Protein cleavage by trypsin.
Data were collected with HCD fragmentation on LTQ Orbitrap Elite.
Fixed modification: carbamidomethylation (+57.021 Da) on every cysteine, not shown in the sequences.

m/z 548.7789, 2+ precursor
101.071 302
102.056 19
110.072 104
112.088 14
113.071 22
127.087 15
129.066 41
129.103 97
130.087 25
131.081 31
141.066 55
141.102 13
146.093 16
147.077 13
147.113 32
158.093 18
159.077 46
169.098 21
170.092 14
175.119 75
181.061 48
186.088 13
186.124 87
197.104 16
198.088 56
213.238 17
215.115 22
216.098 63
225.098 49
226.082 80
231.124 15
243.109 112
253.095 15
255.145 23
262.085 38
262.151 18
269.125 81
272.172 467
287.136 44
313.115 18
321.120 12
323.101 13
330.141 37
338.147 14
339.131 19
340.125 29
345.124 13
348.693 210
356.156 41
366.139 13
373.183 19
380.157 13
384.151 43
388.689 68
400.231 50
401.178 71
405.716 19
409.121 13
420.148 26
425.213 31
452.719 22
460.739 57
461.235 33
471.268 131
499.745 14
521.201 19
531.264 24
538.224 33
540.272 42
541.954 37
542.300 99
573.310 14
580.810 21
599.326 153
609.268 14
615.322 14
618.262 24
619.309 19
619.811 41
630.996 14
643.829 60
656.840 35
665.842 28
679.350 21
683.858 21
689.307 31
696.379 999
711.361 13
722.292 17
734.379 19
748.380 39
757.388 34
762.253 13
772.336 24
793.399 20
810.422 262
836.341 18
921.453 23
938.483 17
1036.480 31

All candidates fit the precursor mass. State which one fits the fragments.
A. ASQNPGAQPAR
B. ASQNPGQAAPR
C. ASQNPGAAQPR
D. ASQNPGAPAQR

C = ASQNPGAAQPR.

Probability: 99%
Fragment assignments: 696.379 (y_7), 272.172 (y_2), 101.071 (Q immonium), 810.422 (y_8), 348.693 (y_7^2), 599.326 (y_6), 471.268 (y_4), 243.109 (internal-QN), 542.300 (y_5), 269.125 (b_3-H2O), 175.119 (y_1), 401.178 (b_4), 216.098 (internal-SQ), 198.088 (internal-SQ-H2O), 141.066 (b_2-H2O), 400.231 (y_3), 159.077 (b_2), 287.136 (b_3), 384.151 (b_4-NH3), 129.066 (internal-GA), 330.141 (internal-SQN), 538.224 (b_6-NH3), 461.235 (y_9-NH3^2), 131.081 (a_2), 425.213 (internal-PGAAQ), 255.145 (y_2-NH3), 921.453 (y_9-NH3), 215.115 (internal-QN-CO), 679.350 (y_7-NH3), 793.399 (y_8-NH3), 373.183 (a_4), 405.716 (y_8^2), 158.093 (y_1-NH3), 938.483 (y_9), 112.088 (R-NH3 immonium), 609.268 (b_7-NH3)